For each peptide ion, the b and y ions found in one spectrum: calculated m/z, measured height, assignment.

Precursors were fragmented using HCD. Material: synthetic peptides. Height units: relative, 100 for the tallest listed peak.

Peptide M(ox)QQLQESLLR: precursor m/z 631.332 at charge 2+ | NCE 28
175.119 ... 32 y1
276.101 ... 100 b2
288.203 ... 25 y2
373.214 ... 3 y6^2
401.287 ... 16 y3
404.160 ... 77 b3
429.756 ... 2 y7^2
488.319 ... 50 y4
493.785 ... 5 y8^2
517.244 ... 30 b4
557.814 ... 3 y9^2
617.362 ... 71 y5
645.302 ... 9 b5
745.420 ... 99 y6
774.345 ... 5 b6
858.504 ... 97 y7
861.377 ... 2 b7
974.461 ... 2 b8
986.563 ... 88 y8
1087.545 ... 2 b9
1114.621 ... 9 y9

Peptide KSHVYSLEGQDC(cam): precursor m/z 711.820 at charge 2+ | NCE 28
179.048 ... 84 y1
216.134 ... 5 b2
294.075 ... 100 y2
353.193 ... 11 b3
408.224 ... 3 b7^2
422.134 ... 8 y3
452.262 ... 39 b4
472.745 ... 9 b8^2
479.155 ... 21 y4
501.256 ... 5 b9^2
565.285 ... 10 b10^2
608.198 ... 12 y5
615.325 ... 29 b5
622.799 ... 29 b11^2
702.357 ... 15 b6
721.282 ... 7 y6
808.314 ... 9 y7
815.441 ... 27 b7
944.484 ... 42 b8
971.378 ... 10 y8
1001.505 ... 16 b9
1129.564 ... 39 b10
1207.505 ... 3 y10
1244.591 ... 25 b11
1294.537 ... 5 y11

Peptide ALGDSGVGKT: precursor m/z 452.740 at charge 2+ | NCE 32
120.066 ... 3 y1
185.128 ... 36 b2
242.150 ... 6 b3
248.160 ... 8 y2
305.182 ... 22 y3
357.177 ... 3 b4
393.211 ... 2 b9^2
404.250 ... 5 y4
417.222 ... 3 y9^2
461.272 ... 9 y5
548.304 ... 32 y6
663.331 ... 9 y7
720.352 ... 100 y8
833.436 ... 7 y9

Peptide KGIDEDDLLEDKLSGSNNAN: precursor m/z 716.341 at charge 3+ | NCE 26
133.061 ... 100 y1
186.124 ... 4 b2
204.098 ... 20 y2
414.235 ... 6 b4
500.253 ... 4 b9^2
543.277 ... 4 b5
658.304 ... 7 b6
686.336 ... 6 b12^2
742.878 ... 12 b13^2
773.331 ... 23 b7
786.394 ... 14 b14^2
858.420 ... 5 b16^2
886.415 ... 51 b8
904.448 ... 6 y9
915.442 ... 23 b17^2
972.463 ... 30 b18^2
999.499 ... 34 b9
1007.982 ... 14 b19^2
1128.542 ... 9 b10
1243.569 ... 7 b11

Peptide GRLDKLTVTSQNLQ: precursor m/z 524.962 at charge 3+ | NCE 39
147.076 ... 100 y1
214.130 ... 5 b2
260.160 ... 13 y2
342.214 ... 4 b6^2
392.737 ... 6 b7^2
442.241 ... 33 b4
492.795 ... 5 b9^2
536.311 ... 9 b10^2
570.336 ... 17 b5
600.341 ... 8 b11^2
657.362 ... 11 b12^2
683.420 ... 9 b6
784.468 ... 11 b7
883.536 ... 10 b8
984.584 ... 4 b9
1071.616 ... 2 b10
1199.674 ... 2 b11
1313.717 ... 2 b12

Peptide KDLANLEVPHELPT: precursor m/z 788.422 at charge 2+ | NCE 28
120.066 ... 2 y1
217.118 ... 69 y2
244.129 ... 5 b2
330.202 ... 12 y3
357.213 ... 5 b3
428.250 ... 5 b4
542.293 ... 2 b5
559.304 ... 27 b10^2
596.304 ... 2 y5
610.320 ... 6 y11^2
623.825 ... 100 b11^2
655.377 ... 5 b6
666.862 ... 6 y12^2
680.367 ... 71 b12^2
693.357 ... 24 y6
728.893 ... 6 b13^2
784.420 ... 8 b7
792.425 ... 6 y7
883.488 ... 33 b8
921.468 ... 3 y8
980.541 ... 4 b9
1034.552 ... 2 y9
1117.600 ... 5 b10
1148.595 ... 3 y10
1219.632 ... 2 y11
1246.643 ... 10 b11
1332.716 ... 1 y12
1359.727 ... 16 b12
1447.743 ... 1 y13

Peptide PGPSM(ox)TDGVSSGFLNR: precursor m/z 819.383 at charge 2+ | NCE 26
155.081 ... 6 b2
175.119 ... 10 y1
289.162 ... 4 y2
339.166 ... 4 b4
402.246 ... 5 y3
486.202 ... 6 b5
587.249 ... 5 b6
606.336 ... 6 y5
693.368 ... 18 y6
702.276 ... 46 b7
742.346 ... 100 y14^2
770.857 ... 52 y15^2
780.400 ... 48 y7
858.366 ... 15 b9
879.468 ... 4 y8
936.490 ... 84 y9
1051.517 ... 18 y10
1152.564 ... 25 y11
1299.600 ... 4 y12
1463.647 ... 5 b15

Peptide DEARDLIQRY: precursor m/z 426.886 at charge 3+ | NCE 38
182.081 ... 36 y1
245.077 ... 11 b2
294.125 ... 3 b5^2
338.182 ... 16 y2
466.241 ... 100 y3
472.215 ... 15 b4
482.272 ... 5 y7^2
517.791 ... 42 y8^2
579.325 ... 37 y4
582.312 ... 7 y9^2
587.242 ... 67 b5
692.409 ... 10 y5
700.326 ... 17 b6
807.436 ... 10 y6

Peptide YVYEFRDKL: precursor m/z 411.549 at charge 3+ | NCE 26
132.102 ... 4 y1
260.197 ... 3 y2
263.139 ... 14 b2
339.700 ... 6 y5^2
404.222 ... 8 y6^2
429.711 ... 4 b6^2
485.753 ... 100 y7^2
531.325 ... 3 y4
535.287 ... 29 y8^2
678.393 ... 25 y5
807.436 ... 24 y6
858.414 ... 3 b6
970.499 ... 7 y7

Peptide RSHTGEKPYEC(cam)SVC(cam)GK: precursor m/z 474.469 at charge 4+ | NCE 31
147.113 ... 43 y1
191.103 ... 36 b3^2
204.134 ... 43 y2
241.627 ... 14 b4^2
244.140 ... 10 b2
270.138 ... 5 b5^2
334.659 ... 14 b6^2
355.652 ... 19 y6^2
364.165 ... 100 y3
381.199 ... 86 b3
395.860 ... 17 b10^3
398.707 ... 17 b7^2
449.203 ... 12 b11^3
463.233 ... 50 y4
482.247 ... 7 b4
511.237 ... 7 b13^3
528.765 ... 10 b9^2
539.268 ... 10 b5
550.265 ... 79 y5
593.286 ... 26 b10^2
614.278 ... 14 y10^2
668.311 ... 31 b6
673.301 ... 7 b11^2
678.800 ... 7 y11^2
707.310 ... 31 y12^2
710.296 ... 71 y6
716.817 ... 24 b12^2
757.834 ... 19 y13^2
766.352 ... 7 b13^2
796.406 ... 12 b7
839.339 ... 31 y7
1002.402 ... 10 y8
1099.455 ... 33 y9

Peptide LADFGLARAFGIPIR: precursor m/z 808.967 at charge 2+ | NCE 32
175.119 ... 23 y1
185.128 ... 3 b2
300.155 ... 6 b3
385.256 ... 12 y3
504.245 ... 3 b5
555.361 ... 5 y5
585.859 ... 2 y11^2
617.329 ... 1 b6
659.393 ... 100 y12^2
702.430 ... 5 y6
716.907 ... 4 y13^2
752.425 ... 1 y14^2
773.467 ... 8 y7
844.468 ... 3 b8
915.505 ... 1 b9
1119.595 ... 3 b11
1232.679 ... 12 b12
1442.815 ... 4 b14